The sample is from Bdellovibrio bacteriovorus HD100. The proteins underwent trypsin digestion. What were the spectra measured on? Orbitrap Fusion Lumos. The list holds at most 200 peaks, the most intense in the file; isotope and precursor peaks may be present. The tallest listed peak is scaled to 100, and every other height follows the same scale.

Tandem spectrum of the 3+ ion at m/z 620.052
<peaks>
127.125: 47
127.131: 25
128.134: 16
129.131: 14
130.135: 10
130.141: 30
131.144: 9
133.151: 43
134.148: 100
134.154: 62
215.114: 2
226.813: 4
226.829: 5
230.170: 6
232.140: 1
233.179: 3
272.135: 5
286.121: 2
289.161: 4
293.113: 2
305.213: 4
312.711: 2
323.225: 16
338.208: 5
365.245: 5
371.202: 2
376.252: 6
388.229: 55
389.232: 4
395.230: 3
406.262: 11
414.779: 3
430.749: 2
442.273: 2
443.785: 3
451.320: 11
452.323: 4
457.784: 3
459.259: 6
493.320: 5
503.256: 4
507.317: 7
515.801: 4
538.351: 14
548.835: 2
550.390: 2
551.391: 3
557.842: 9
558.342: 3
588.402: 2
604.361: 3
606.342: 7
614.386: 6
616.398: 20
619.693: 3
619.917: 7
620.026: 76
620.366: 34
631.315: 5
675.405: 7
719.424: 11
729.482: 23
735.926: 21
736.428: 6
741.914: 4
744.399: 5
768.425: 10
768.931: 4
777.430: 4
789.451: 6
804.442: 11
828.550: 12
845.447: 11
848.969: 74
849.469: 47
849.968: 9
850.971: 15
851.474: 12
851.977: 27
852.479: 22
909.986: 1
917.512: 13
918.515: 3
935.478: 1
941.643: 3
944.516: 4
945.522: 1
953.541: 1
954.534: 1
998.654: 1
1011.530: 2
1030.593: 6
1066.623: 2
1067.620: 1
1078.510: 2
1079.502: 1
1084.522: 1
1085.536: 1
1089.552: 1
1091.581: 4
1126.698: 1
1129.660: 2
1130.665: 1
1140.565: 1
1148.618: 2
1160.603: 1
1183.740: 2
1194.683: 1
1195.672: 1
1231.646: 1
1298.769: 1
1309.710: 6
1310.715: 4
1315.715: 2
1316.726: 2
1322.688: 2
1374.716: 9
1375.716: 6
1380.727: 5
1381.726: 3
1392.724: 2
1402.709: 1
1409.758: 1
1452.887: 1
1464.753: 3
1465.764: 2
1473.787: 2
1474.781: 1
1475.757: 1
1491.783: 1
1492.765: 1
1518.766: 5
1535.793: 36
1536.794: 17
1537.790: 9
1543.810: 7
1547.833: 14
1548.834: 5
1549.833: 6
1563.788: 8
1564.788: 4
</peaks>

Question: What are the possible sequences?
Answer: [TMTpro]-TPIIVIGAGGHSK[TMTpro]
Assignment confidence: 0.99

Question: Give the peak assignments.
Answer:
127.125  tag reporter
127.131  tag reporter
128.134  tag reporter
129.131  tag reporter
130.135  tag reporter
130.141  tag reporter
131.144  tag reporter
133.151  tag reporter
134.148  tag reporter
134.154  tag reporter
305.213  whole tag
338.208  y3²⁺
395.230  y5²⁺
406.262  b1
430.749  y6²⁺
451.320  y1
452.323  y1 13C
459.259  y7²⁺
515.801  y8²⁺
538.351  y2
588.402  a3
616.398  b3
675.405  y3
729.482  b4
789.451  y5
828.550  b5
917.512  y7
918.515  y7 13C
941.643  b6
998.654  b7
1030.593  y8
1129.660  y9
1130.665  y9 13C
1183.740  b10
1452.887  y12

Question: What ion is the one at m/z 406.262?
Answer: It is b1 at m/z 406.262: the first residue (T), charge 1+.

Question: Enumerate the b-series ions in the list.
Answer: b1, b3, b4, b5, b6, b7 and b10.